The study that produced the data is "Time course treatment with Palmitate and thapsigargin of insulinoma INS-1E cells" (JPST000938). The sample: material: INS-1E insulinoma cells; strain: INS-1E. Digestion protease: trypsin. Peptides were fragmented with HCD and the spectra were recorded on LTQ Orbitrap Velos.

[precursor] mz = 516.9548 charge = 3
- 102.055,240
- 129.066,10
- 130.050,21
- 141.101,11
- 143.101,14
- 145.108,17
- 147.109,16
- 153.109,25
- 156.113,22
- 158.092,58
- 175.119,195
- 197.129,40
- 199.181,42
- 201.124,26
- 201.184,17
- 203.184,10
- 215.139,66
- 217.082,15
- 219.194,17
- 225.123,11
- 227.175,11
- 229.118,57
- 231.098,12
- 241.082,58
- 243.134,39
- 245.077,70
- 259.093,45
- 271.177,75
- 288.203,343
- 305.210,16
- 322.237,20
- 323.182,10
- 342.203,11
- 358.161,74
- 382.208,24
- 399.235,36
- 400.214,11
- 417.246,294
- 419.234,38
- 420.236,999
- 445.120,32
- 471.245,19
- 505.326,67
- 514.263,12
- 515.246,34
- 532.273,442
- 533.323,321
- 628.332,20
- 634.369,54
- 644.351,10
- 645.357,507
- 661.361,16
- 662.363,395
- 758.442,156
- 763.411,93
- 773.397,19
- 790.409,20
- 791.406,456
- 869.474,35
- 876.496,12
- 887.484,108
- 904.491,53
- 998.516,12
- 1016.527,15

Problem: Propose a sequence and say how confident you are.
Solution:
1. [iTRAQ8plex]-DIEEIIDELR: very likely

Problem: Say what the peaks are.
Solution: 420.236 (b1+), 645.357 (y5+), 791.406 (b4+), 532.273 (y4+), 662.363 (b3+), 288.203 (y2+), 533.323 (b2+), 417.246 (y3+), 102.055 (Imm-E), 175.119 (y1+), 758.442 (y6+), 887.484 (y7+), 763.411 (a4+), 271.177 (y2-NH3+), 358.161 (int. IDE), 245.077 (int. DE), 505.326 (a2+), 215.139 (int. IE-CO), 241.082 (int. EE-H2O), 158.092 (y1-NH3+), 229.118 (int. ID), 634.369 (a3+), 904.491 (b5+), 259.093 (int. EE), 199.181 (int. II-CO), 243.134 (int. IE), 399.235 (y3-H2O+), 869.474 (y7-H2O+), 515.246 (y4-NH3+), 201.124 (int. ID-CO), 628.332 (y5-NH3+), 773.397 (b4-H2O+), 471.245 (int. EIID), 305.210 (whole tag), 1016.527 (y8+), 217.082 (int. DE-CO), 514.263 (y4-H2O+), 998.516 (y8-H2O+), 231.098 (int. EE-CO), 876.496 (a5+), 342.203 (int. IID), 227.175 (int. II), 225.123 (int. IE-H2O), 323.182 (y5++), 644.351 (b3-H2O+)

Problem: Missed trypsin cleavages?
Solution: Zero missed sites.

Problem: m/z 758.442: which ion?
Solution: The peak at m/z 758.442 belongs to y6+, i.e. the last 6 residues (IIDELR), charge 1+.

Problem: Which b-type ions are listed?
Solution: b1, b2, b3, b4 and b5.

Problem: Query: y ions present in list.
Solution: y1, y2, y3, y4, y5, y6, y7 and y8.